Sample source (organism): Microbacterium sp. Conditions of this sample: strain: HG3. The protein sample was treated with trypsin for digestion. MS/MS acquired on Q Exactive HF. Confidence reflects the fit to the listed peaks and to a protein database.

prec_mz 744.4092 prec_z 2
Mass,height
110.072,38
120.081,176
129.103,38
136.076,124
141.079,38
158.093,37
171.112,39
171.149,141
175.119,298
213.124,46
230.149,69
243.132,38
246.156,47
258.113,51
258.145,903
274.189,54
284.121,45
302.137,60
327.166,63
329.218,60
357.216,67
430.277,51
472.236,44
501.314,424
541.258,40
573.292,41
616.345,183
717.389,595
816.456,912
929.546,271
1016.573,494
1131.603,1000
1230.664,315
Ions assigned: 1131.603 is y11; 816.456 is y8; 258.145 is b3; 717.389 is y7; 1016.573 is y10; 501.314 is y5; 1230.664 is y12; 175.119 is y1; 929.546 is y9; 616.345 is y6; 230.149 is a3; 357.216 is b4; 329.218 is a4; 430.277 is y4; 246.156 is y2; 472.236 is b5; 541.258 is b6-H2O; 171.112 is int(GI); 158.093 is y1-NH3
Top candidate: SGIVDSLVTDAALAR (confidence 0.99)
Formula: C63H110N18O23 | Monoisotopic mass: 1486.7991 Da | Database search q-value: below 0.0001 | Stretches of unproven order: S1-I3, A12-L13